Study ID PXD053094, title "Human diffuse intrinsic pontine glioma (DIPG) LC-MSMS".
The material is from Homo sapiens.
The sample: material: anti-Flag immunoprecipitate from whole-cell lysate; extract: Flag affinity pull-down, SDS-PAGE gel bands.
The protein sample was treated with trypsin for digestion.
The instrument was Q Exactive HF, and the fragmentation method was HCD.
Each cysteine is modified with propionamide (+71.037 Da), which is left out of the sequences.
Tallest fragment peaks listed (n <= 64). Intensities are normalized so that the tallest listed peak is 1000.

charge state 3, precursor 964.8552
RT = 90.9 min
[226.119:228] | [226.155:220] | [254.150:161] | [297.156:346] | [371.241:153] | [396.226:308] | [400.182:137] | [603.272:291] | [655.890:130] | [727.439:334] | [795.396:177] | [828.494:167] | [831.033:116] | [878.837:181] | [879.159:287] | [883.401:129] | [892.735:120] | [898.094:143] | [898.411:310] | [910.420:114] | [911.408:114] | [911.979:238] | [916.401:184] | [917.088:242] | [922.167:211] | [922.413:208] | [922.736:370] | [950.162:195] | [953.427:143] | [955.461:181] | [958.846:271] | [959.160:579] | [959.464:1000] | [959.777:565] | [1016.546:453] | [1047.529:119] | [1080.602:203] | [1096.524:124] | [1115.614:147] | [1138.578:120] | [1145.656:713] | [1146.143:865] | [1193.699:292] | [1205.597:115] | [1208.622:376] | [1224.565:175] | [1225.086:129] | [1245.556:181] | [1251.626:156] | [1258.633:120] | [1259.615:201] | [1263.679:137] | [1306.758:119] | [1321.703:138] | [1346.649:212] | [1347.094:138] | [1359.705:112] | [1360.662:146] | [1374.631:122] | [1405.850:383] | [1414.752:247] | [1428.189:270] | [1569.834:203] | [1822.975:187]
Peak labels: 1145.66 is y20++ | 959.16 is parent-NH3+++ | 603.27 is b5+ | 958.85 is parent-H2O+++ | 1251.63 is b11+ | 371.24 is y3+ | 655.89 is y11++ | 1138.58 is b10+ | 910.42 is b8-H2O+ | 911.41 is b8-NH3+ | 1359.71 is b24++
Shortlist:
* EETSRPPMPLITTEALQMVQLRPVR (0.90)
Precursor error: +2.6 ppm
Explained intensity: 18%
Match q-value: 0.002
Protein match: NHS-like protein 1 (NHSL1, Q5SYE7)
Organism: Homo sapiens